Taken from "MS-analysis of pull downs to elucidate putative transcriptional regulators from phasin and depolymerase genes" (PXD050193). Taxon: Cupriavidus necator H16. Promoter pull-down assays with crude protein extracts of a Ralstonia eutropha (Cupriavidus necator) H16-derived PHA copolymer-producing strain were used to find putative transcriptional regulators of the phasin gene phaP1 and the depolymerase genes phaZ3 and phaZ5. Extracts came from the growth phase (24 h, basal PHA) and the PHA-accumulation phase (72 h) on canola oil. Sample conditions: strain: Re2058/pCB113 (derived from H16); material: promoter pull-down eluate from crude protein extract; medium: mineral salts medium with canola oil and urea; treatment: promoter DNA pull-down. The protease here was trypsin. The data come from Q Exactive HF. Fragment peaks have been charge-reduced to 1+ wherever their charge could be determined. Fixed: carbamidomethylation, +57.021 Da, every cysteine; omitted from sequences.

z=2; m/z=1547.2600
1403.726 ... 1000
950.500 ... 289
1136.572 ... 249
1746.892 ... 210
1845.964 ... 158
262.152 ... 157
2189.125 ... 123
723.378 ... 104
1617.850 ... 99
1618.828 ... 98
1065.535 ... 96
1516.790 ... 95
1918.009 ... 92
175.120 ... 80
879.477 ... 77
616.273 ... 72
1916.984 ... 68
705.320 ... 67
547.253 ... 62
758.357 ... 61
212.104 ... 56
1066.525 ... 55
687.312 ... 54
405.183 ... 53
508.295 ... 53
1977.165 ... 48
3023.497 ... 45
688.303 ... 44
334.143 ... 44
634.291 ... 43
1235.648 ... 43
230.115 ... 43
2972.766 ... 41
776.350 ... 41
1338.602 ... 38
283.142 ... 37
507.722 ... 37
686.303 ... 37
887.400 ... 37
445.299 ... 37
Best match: GTAFDAAAAEGGSAAVETLPAVADAGVSQFVSR
How sure: very strong
Close rivals: none
Modified residues: none
Elemental formula: C133H209N37O48
Share of listed intensity explained: 83%
Cleavages seen: 20 of 32
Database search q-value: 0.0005
Neutral mass: 3092.505 Da
Fragment assignments:
175.120,y1+
212.104,b3-H2O+
230.115,b3+
262.152,y2+
334.143,internal-AFD
508.295,y4+
616.273,b7-H2O+
634.291,b7+
687.312,b8-H2O+
705.320,b8+
723.378,y6+
758.357,b9-H2O+
776.350,b9+
879.477,y8+
887.400,b10-H2O+
950.500,y9+
1065.535,y10+
1136.572,y11+
1235.648,y12+
1403.726,y14+
1516.790,y15+
1617.850,y16+
1746.892,y17+
1845.964,y18+
1916.984,y19+
2189.125,y23+